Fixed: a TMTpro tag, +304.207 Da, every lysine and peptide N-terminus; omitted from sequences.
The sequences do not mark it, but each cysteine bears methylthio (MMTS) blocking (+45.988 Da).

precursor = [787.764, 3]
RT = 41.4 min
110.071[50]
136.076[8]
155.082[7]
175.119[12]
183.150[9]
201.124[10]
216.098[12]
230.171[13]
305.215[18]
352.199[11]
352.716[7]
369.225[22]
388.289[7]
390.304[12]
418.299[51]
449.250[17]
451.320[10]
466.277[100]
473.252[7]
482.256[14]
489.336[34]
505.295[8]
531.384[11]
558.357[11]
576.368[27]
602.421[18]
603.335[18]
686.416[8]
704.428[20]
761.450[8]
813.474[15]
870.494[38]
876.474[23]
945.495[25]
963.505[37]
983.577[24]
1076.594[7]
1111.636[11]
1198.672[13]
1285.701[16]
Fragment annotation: 175.119 -> y1 | 369.225 -> y3 | 466.277 -> y4 | 603.335 -> y5 | 813.474 -> y7 | 870.494 -> y8 | 983.577 -> y9 | 1111.636 -> y10 | 1198.672 -> y11 | 1285.701 -> y12 | 418.299 -> b1 | 489.336 -> b2 | 576.368 -> b3 | 704.428 -> b4 | 761.450 -> b5 | 876.474 -> b6 | 963.505 -> b7 | 1076.594 -> b8 | 352.199 -> y3-NH3 | 449.250 -> y4-NH3 | 558.357 -> b3-H2O | 686.416 -> b4-H2O | 945.495 -> b7-H2O | 390.304 -> a1 | 155.082 -> int(GP) | 201.124 -> int(SI) | 216.098 -> int(SQ) | 110.071 -> imm(H) | 305.215 -> intact tag
Match: LASQGDSISSQLGPIHPPPR
Confidence: high, 99%
Modifications: only the fixed ones
Elemental formula: C97[13C]7H170N28[15N]2O32
Theoretical neutral mass: 2360.2773 Da
Matched intensity: 85%
From protein: Far upstream element-binding protein 2 (KHSRP, Q92945)
Organism: Homo sapiens
Stretches of unproven order: P14-I15

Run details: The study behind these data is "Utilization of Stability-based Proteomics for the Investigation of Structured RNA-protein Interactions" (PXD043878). The sample analysed here came from Homo sapiens. Recorded for this sample: strain: LNCaP; material: nuclear lysate. The proteins had been digested by trypsin. Data were collected with HCD fragmentation on Orbitrap Exploris 480.